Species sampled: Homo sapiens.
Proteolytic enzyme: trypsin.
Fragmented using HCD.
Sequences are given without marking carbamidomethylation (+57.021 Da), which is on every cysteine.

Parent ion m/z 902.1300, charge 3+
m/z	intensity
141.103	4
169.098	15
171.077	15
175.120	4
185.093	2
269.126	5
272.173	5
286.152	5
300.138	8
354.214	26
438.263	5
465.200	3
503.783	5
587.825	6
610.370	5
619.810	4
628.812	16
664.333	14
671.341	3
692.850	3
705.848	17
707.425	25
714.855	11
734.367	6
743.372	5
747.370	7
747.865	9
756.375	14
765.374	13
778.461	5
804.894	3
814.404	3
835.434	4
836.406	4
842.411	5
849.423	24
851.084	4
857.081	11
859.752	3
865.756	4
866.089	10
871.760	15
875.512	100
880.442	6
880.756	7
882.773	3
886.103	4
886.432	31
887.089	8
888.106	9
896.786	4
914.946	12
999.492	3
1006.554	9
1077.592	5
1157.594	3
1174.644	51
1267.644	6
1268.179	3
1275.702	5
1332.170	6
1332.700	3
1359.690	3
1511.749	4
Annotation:
141.103	internal PA-CO
169.098	internal PA
175.120	y1
272.173	y2
300.138	internal PAM
354.214	y6(2+)
438.263	y8(2+)
503.783	y9(2+)
587.825	y11(2+)
610.370	y5
707.425	y6
778.461	y7
814.404	b15(2+)
875.512	y8
999.492	b19(2+)
1006.554	y9
1077.592	y10
1174.644	y11
1275.702	y12
Plausible peptides:
1. (ac)-ERPATELSTTEATTPAMPAPPLQPR	very likely
Mods: acetylation on the N-terminus
Formula: C116H190N32O40S
Monoisotopic mass: 2703.3538 Da
Mass error: +5.3 ppm
Order not shown by the fragments: E1-T13, P21-Q23